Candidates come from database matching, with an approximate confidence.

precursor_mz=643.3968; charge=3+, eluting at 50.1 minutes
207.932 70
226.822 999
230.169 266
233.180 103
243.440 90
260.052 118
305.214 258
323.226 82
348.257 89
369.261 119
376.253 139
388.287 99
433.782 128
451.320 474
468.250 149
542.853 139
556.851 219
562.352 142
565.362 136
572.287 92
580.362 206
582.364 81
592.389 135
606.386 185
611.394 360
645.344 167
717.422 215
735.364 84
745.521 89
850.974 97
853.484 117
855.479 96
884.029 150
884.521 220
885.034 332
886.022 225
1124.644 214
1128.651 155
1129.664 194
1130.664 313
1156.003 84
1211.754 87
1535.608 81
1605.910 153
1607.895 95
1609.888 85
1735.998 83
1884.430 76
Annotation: 451.320 [y1] | 305.214 [intact tag] | 556.851 [b4^2] | 717.422 [y3] | 580.362 [y2] | 606.386 [b5^2] | 562.352 [y2-18] | 433.782 [b2^2] | 369.261 [b1^2] | 1211.754 [b5]
Sequence: (tmtpro)-K(tmtpro)EVFVHEK(tmtpro)
Estimated confidence: 0.99
Other candidates: n/a
PTMs: a TMTpro tag on the N-terminus, a TMTpro tag on K1 and a TMTpro tag on K8
Elemental formula: C71[13C]21H149N15[15N]6O22
Matched intensity: 25%
Bonds covered: 6 of 7
Protein match: diguanylate cyclase (Bd1434, Q6MN29)
Location: 347-354
Taxon: Bdellovibrio bacteriovorus
Residues the ladder does not order: V3-F4

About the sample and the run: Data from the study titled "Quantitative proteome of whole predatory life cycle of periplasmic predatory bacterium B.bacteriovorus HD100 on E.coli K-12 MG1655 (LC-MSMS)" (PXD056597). The sample was sourced from Bdellovibrio bacteriovorus HD100. Experimental condition: strain: HD100 and K-12 MG1655; material: cell pellet; genotype: wild type; medium: Ca/HEPES buffer. Enzyme: trypsin. Instrument = Orbitrap Fusion Lumos.